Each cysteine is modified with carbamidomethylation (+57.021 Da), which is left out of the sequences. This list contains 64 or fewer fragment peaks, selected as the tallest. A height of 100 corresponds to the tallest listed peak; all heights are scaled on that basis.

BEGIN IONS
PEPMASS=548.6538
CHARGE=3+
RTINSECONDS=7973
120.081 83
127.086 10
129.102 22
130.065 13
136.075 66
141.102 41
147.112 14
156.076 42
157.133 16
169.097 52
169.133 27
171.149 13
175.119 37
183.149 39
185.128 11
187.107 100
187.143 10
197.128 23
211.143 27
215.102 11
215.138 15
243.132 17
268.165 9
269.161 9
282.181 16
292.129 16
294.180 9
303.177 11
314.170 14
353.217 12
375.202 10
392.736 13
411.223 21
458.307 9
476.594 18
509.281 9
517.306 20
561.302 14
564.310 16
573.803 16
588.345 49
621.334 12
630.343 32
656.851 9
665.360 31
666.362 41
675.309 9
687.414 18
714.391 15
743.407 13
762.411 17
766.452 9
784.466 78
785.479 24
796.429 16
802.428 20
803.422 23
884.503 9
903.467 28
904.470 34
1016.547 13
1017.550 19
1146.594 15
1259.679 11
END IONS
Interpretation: AGYVGLVTVPVATLAGR
Conf.: almost certain, 99%
PTMs: none | Calculated monoisotopic mass: 1642.9406 Da | Explained intensity: 24% | Bonds covered: 8 of 16 | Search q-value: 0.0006 | Source protein: Ras/Rap GTPase-activating protein SynGAP (Syngap1, F6SEU4) | Residues: 340-356 | Organism: Mus musculus | Order taken from the database: A1-Y3, V4-L6, V7-V9, T13-L14, A15-G16
Ions assigned: 136.08 is immonium Y | 175.12 is y1 | 268.17 is int PVA | 292.13 is b3 | 303.18 is y3 | 392.74 is y8(2+) | 517.31 is y5 | 561.30 is b6 | 588.35 is y6 | 687.41 is y7 | 743.41 is b8-18 | 766.45 is y8-18 | 784.47 is y8

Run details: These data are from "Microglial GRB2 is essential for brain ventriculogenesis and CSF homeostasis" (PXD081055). Source species: Mus musculus. Sample conditions: material: whole brain; genotype: wild type (Grb2 fl/fl control). Digestion: trypsin. Instrument = Q Exactive Plus; fragmentation = HCD.